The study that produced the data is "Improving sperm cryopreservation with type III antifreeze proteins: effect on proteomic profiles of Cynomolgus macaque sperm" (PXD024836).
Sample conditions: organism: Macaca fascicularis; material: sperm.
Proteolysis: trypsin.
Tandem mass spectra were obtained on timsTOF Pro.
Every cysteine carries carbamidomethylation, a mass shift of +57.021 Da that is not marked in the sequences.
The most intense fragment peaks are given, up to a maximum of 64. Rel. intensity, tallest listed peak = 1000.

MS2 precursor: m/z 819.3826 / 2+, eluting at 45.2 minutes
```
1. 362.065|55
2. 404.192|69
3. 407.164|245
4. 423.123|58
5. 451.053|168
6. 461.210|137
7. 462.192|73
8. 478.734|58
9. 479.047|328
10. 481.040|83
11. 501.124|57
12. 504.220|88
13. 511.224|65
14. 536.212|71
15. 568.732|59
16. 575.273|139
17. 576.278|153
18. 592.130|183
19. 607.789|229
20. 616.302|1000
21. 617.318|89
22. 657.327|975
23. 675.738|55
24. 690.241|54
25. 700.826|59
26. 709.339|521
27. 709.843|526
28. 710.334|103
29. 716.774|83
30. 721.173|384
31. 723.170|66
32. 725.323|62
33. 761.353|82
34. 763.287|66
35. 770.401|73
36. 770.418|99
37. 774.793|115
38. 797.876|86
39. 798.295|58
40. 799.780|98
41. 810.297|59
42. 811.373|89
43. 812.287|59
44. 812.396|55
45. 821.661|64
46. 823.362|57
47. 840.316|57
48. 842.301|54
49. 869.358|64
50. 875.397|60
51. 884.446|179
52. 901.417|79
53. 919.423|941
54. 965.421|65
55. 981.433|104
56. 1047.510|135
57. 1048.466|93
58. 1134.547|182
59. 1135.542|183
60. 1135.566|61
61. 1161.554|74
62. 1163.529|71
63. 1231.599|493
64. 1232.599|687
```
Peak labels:
657.327 y5
770.418 y6
884.446 y7
1047.510 y8
1134.547 y9
1231.599 y10
616.302 y10 2+
709.339 y11 2+
407.164 b3
504.220 b4
981.433 b8
607.789 y10-NH3 2+
700.826 y11-NH3 2+
462.192 PSYN internal
511.224 PFHE internal
575.273 PSYNI internal
709.843 y11 2+ 13C
1135.542 y9 13C
1232.599 y10 13C
Rank 1: GYWPSYNIPFHEK
ID confidence: 99%
PTMs: none
Chemical formula: C80H104N18O20
Precursor mass error: -10.2 ppm
Bond coverage: 7 of 12